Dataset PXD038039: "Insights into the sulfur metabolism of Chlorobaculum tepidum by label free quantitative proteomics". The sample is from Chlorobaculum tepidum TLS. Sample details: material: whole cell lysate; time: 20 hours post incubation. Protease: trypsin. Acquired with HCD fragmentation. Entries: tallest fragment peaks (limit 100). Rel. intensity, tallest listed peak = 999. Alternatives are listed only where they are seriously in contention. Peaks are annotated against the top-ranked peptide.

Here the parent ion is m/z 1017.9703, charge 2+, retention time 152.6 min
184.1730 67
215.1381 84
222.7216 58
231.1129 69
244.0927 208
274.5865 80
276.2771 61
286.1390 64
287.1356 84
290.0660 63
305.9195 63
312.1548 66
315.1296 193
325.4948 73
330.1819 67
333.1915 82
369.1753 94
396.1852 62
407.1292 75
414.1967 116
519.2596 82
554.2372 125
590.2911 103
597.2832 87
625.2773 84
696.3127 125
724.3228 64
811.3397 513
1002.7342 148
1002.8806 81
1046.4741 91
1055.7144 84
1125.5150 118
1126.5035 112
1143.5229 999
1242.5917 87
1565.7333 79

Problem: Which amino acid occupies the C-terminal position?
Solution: K (lysine).

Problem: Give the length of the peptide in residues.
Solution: 19 amino acid residues.

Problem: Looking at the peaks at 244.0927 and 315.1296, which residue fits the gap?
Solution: For a gap of 71.0369, the match is alanine (A), with residue mass 71.0371.

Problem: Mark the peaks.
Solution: y10 at 1143.5229; b3 at 244.0927; b4 at 315.1296; int PPNMN at 554.2372; y10-H2O at 1125.5150; b5 at 414.1967; y10-NH3 at 1126.5035; y5 at 590.2911; y9 at 1046.4741; y11 at 1242.5917; int PPNMNA at 625.2773; a4 at 287.1356; y2 at 333.1915; y4 at 519.2596; int DAV at 286.1390; b5-H2O at 396.1852

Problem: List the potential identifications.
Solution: GADAVFTMVPPNMNAADWK
Assignment confidence: 0.99